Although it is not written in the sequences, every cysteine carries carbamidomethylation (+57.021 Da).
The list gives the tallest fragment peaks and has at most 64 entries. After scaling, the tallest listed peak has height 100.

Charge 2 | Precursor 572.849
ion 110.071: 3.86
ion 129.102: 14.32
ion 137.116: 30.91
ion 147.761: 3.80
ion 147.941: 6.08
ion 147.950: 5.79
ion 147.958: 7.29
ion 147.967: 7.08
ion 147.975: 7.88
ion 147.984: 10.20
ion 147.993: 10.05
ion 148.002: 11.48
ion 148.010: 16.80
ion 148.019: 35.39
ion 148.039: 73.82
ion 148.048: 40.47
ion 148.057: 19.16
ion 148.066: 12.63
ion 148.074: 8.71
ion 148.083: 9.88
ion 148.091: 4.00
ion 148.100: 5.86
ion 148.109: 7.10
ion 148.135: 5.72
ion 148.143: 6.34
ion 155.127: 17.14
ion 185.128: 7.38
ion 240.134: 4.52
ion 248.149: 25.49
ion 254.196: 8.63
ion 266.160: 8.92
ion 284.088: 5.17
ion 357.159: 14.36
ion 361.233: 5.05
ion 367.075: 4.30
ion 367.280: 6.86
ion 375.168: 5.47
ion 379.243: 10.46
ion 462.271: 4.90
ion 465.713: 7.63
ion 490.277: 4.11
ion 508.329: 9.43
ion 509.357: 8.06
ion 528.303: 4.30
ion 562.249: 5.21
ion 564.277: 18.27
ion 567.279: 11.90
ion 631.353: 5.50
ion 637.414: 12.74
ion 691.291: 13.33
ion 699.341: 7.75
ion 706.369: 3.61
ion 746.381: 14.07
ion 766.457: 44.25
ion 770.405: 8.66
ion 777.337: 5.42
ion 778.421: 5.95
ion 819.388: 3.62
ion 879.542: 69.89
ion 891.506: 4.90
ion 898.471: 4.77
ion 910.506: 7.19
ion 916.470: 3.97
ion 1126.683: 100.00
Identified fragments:
  137.116 y1-18
  155.127 y1
  248.149 b2-18
  254.196 y2
  266.160 b2
  361.233 b3-18
  367.280 y3
  379.243 b3
  490.277 b4-18
  508.329 y9^2
  509.357 y5
  637.414 y6
  766.457 y7
  778.421 b7
  879.542 y8
  891.506 b8
Interpretation: EK(+8)LEQAAIVK(+8)
Reliability: 99%
Modified residues: a heavy SILAC label on K2 and a heavy SILAC label on K10
Calculated monoisotopic mass: 1143.6834 Da
Intensity explained: 31%
Source protein: Peptidyl-prolyl cis-trans isomerase FKBP5 (FKBP5, Q13451)
Residues: 263-272
Species: Homo sapiens
Observed mass: 1143.683 Da

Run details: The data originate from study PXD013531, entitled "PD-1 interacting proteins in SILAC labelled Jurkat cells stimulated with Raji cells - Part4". The material is from Homo sapiens. Conditions of this sample: strain: Jurkat T cells with heavy-labelled Raji B cells; material: PD-1-OST affinity-purified complexes from cell lysate; extract: Strep-Tactin affinity purification. Proteins were cut into peptides with trypsin. For these measurements the instrument was Orbitrap Fusion Lumos. Where isotope peaks gave a fragment's charge, it was converted to its singly charged m/z.